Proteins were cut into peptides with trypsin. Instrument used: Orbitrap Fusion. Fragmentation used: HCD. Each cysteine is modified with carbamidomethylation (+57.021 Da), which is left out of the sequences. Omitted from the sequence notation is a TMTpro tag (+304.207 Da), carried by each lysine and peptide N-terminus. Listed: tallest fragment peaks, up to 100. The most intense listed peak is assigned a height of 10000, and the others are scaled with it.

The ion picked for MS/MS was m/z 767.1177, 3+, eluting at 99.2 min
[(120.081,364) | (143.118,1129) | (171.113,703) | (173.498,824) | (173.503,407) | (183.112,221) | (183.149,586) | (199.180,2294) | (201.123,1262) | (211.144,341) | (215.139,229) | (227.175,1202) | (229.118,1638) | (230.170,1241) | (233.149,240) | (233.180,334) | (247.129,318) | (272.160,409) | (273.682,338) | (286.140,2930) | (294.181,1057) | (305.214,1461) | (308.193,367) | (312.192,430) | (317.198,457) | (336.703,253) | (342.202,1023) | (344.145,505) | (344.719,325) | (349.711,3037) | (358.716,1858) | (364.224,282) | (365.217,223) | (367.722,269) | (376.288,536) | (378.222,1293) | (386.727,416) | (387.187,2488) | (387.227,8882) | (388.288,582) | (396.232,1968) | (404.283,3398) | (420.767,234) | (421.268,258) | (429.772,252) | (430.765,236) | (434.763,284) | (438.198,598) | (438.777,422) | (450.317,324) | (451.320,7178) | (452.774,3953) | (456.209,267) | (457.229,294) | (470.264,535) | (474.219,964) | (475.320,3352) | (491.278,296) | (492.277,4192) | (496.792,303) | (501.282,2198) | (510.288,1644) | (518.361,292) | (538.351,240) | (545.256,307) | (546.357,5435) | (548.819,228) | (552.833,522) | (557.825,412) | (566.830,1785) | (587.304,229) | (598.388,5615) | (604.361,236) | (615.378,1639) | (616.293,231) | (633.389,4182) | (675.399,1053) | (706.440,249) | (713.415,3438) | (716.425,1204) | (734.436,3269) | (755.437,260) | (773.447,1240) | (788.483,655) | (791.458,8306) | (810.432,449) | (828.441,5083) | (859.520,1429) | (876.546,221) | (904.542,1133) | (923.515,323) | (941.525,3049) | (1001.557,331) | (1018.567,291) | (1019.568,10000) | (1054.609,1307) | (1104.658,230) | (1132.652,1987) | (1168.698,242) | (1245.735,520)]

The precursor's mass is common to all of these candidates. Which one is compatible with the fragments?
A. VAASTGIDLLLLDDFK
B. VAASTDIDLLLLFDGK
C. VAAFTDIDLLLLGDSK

A

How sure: 99%
Peak assignments: 1019.57: b8; 791.46: b6; 451.32: y1; 598.39: y2; 546.36: b3; 828.44: y4; 633.39: b4; 713.42: y3; 404.28: b1; 475.32: b2; 734.44: b5; 941.53: y5; 286.14: internal GID; 387.19: internal TGID; 199.18: internal LL-CO; 1132.65: b9; 615.38: b4-H2O; 229.12: internal ID; 305.21: tag ion; 1054.61: y6; 201.12: internal ID-CO; 773.45: b6-H2O; 716.43: b5-H2O; 227.18: internal LL; 904.54: b7; 143.12: internal GI-CO; 342.20: internal IDL; 171.11: internal GI; 376.29: a1; 1245.74: b10; 344.15: internal LDD; 810.43: y4-H2O; 272.16: internal TGI; 120.08: F immonium; 1001.56: b8-H2O; 923.52: y5-H2O; 457.23: internal LLDD; 518.36: a3; 706.44: a5; 1104.66: a9; 876.55: a7